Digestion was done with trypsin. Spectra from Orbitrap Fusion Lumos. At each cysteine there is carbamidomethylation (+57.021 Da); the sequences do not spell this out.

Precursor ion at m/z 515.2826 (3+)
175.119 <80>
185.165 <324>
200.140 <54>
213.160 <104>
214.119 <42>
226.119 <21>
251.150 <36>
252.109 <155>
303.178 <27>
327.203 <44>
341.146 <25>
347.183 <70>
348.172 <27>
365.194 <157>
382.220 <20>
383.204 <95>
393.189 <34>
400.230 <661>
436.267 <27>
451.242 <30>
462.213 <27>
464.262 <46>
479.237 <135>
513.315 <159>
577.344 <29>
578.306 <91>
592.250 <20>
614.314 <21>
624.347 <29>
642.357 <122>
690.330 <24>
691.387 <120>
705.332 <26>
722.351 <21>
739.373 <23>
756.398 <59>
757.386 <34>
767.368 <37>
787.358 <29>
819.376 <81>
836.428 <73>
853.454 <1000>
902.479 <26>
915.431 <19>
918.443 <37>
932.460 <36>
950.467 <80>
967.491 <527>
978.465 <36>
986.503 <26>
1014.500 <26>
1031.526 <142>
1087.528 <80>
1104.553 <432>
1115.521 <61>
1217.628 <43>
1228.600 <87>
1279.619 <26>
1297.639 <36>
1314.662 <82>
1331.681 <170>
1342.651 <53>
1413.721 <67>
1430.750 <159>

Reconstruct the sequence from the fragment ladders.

Charge 3+ and m/z 515.2826 put the neutral mass of the precursor at 1542.826 Da.

y series (read from the C-terminus; start 19.018, water plus a proton):
y1 175.119: +156.101 = R
y2 303.178: +128.059 = Q
y3 400.230: +97.052 = P
y4 513.315: +113.085 = L/I
y5 642.357: +129.042 = E
y6 756.398: +114.041 = N
y7 853.454: +97.056 = P
y8 967.491: +114.037 = N
y9 1104.553: +137.062 = H
y10 1217.628: +113.075 = L/I
y11 1331.681: +114.053 = N
y12 1430.750: +99.069 = V
MH+ minus the last y ion: 113.08 = L/I

b series | from N-terminus | start H+ (1.007):
b2 213.160: +212.153 = possibly L/I + V
b3 327.203: +114.043 = N
b5 577.344: +250.141 = possibly H + L/I
b6 691.387: +114.043 = N
b8 902.479: +211.092 = possibly N + P
b9 1031.526: +129.047 = E

Match: IVNIHNPNEIPQR, calculated mass 1542.827 Da. The steps do not tell L from I, so the letters chosen there are not shown by the ladders.

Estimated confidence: 0.99
Fragment ions: 175.119: y1, 185.165: a2, 213.160: b2, 214.119: int. VN, 226.119: int. PQ, 251.150: int. IH, 252.109: int. HN, 303.178: y2, 327.203: b3, 341.146: int. PNE, 365.194: int. NIH, 382.220: y3-H2O, 383.204: y3-NH3, 400.230: y3, 464.262: int. VNIH, 479.237: int. NIHN, 513.315: y4, 577.344: b5, 624.347: y5-H2O, 642.357: y5, 691.387: b6, 739.373: y6-NH3, 756.398: y6, 836.428: y7-NH3, 853.454: y7, 902.479: b8, 950.467: y8-NH3, 967.491: y8, 1014.500: b9-NH3, 1031.526: b9, 1087.528: y9-NH3, 1104.553: y9, 1217.628: y10, 1314.662: y11-NH3, 1331.681: y11, 1413.721: y12-NH3, 1430.750: y12